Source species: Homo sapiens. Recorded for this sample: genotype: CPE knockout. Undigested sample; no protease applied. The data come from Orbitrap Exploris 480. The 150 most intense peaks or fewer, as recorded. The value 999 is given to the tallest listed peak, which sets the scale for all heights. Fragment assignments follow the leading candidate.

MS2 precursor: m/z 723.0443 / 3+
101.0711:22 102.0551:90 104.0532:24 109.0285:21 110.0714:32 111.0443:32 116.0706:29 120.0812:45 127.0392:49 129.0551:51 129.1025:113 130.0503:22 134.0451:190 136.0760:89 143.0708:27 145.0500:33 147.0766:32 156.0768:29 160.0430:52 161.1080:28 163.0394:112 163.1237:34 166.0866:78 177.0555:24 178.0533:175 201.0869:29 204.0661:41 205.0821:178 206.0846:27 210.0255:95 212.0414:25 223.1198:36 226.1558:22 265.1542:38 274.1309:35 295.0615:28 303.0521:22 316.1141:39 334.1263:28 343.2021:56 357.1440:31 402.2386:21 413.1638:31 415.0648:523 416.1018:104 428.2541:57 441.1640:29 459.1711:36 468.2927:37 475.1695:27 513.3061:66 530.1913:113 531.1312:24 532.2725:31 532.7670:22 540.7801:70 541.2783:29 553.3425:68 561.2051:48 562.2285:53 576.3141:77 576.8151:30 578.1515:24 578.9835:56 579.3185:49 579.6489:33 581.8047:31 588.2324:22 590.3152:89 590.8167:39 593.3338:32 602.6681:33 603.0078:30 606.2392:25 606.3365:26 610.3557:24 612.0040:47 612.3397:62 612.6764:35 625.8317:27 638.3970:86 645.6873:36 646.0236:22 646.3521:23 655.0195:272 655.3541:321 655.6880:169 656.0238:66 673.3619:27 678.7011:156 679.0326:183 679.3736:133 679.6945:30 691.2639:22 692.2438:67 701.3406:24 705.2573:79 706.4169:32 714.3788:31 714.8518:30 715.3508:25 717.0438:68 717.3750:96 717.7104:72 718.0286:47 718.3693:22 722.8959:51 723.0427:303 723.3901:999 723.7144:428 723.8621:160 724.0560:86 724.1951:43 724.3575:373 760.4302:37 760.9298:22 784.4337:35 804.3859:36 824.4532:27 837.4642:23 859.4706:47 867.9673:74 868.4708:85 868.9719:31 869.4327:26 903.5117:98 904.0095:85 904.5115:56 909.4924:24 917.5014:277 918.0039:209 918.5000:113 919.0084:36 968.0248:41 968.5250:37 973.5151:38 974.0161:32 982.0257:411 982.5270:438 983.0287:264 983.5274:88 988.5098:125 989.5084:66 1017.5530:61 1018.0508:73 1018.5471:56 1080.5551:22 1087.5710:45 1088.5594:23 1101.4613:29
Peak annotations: imm. Q at 101.07, imm. E at 102.06, imm. F at 120.08, y1 at 134.05, imm. Y at 136.08, y2 at 205.08, y2 13C at 206.08, y3-H2O at 316.11, y3 at 334.13, b8-NH3++ at 532.27, b8++ at 540.78, b8++ 13C at 541.28, b9-NH3++ at 581.80, b9++ at 590.32, b9++ 13C at 590.82, b10++ at 625.83, b11-H2O++ at 673.36, precursor-H2O+++ at 717.04, precursor-H2O+++ 13C at 717.38, precursor-H2O+++ 13C2 at 717.71, precursor+++ at 723.04, b12++ at 760.43, b12++ 13C at 760.93, y7 at 804.39, b13++ at 824.45, b6 at 837.46, b14++ at 867.97, b14++ 13C at 868.47, b14++ 13C2 at 868.97, b15++ at 917.50, b15++ 13C at 918.00, b15++ 13C2 at 918.50, b15++ 13C3 at 919.01, b16-NH3++ at 973.52, b16-NH3++ 13C at 974.02, b16++ at 982.03, b16++ 13C at 982.53, b16++ 13C2 at 983.03, b16++ 13C3 at 983.53, y9 at 988.51, y9 13C at 989.51, b17++ at 1017.55, b17++ 13C at 1018.05, b17++ 13C2 at 1018.55, b8 at 1080.56, y10 at 1087.57
Peptide call: FRLKYENEVALRQSVEAD [high]
Calculated monoisotopic mass: 2166.1069 Da
Precursor error: +1.9 ppm
Cleavages seen: 11 of 17
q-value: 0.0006
Order not shown by the fragments: F1-E6, N7-E8